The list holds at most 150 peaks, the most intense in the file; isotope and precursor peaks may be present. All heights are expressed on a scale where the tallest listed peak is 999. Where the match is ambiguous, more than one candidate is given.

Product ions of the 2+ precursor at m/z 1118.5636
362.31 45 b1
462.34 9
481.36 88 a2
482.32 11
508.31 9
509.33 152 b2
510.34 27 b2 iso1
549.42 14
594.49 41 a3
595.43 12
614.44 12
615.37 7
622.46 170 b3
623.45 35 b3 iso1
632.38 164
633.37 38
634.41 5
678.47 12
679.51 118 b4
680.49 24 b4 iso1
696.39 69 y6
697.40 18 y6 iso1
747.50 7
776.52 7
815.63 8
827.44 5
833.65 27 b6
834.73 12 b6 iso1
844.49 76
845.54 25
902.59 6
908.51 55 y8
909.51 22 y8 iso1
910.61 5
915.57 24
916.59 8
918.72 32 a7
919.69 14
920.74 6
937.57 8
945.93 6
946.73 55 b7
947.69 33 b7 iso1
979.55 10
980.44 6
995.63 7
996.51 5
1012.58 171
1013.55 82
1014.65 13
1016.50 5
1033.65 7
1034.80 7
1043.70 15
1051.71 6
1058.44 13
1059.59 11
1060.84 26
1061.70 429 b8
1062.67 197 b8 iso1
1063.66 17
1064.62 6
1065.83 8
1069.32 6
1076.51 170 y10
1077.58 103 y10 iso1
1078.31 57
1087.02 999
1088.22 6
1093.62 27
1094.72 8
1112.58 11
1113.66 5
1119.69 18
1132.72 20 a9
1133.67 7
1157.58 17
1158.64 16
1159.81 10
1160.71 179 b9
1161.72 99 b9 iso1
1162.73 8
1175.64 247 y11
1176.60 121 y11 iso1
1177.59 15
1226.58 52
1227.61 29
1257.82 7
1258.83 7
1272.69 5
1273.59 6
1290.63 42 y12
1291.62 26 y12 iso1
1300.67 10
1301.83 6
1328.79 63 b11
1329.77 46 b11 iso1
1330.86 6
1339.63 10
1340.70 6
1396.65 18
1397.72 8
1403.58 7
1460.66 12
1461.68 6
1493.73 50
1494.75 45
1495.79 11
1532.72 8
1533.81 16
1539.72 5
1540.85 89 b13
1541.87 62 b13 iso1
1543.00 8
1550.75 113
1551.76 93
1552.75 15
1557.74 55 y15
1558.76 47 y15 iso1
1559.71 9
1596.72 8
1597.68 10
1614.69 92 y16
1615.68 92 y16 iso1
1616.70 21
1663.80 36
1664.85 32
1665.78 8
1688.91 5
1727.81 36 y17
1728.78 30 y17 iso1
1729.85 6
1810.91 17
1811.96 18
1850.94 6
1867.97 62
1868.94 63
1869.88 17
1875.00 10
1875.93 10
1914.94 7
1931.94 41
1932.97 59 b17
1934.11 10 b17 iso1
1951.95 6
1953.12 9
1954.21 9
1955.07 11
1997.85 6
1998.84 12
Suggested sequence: [+304.2054]-GFIGPGIDVPAPDM[+15.9949]STGER (99%)
Precursor error: -1.0 ppm | Observed mass: 2235.113 Da

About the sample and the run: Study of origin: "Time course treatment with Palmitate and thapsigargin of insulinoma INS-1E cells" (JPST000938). The sample is from Rattus rattus. The digesting enzyme was trypsin. Recorded with CID fragmentation (instrument: LTQ Orbitrap Velos). Fragment masses are of low resolution, good to about 0.5 m/z.